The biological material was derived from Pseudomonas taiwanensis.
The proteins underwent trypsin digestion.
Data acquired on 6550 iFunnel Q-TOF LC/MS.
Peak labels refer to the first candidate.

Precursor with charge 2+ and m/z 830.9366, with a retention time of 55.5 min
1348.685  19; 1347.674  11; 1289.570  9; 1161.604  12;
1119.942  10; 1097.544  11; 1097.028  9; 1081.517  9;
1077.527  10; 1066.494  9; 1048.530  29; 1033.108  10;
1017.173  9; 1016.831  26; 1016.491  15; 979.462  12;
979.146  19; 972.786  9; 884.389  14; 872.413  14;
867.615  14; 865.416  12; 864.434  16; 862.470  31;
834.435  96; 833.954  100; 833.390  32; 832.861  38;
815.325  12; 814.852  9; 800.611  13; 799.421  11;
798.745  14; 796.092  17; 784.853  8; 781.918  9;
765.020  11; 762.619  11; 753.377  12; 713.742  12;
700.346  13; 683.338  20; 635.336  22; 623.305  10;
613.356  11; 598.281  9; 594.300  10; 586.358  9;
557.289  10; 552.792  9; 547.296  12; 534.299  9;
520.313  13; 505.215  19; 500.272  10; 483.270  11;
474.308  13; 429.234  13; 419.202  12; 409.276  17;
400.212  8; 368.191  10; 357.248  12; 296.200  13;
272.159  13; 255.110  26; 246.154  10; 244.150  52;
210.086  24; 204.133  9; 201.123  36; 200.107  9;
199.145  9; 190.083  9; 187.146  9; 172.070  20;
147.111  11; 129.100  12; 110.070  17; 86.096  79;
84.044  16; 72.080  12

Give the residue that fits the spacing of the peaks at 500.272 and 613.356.
Observed difference: 113.084. Matching residue: leucine or isoleucine (L/I). Residue mass: 113.084.

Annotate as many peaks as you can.
147.111 = y1 +K, 357.248 = y3 +LP, 520.313 = y4 +Y, 635.336 = y5 +D, 862.470 = y8 +GAV, 1048.530 = y10 +DA, 1161.604 = y11 +L, 1347.674 = y13 +DA, 201.123 = b2 +VT, 429.234 = b4 +LD, 500.272 = b5 +A, 613.356 = b6 +L, 799.421 = b8 +DA, 296.200 = b3-H2O, 72.080 = immonium V, 86.096 = immonium L/I, 1348.685 = y13 13C

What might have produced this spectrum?
  VTLDALDAGAVDYLPK, confident

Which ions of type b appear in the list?
b2, b4, b5, b6 and b8.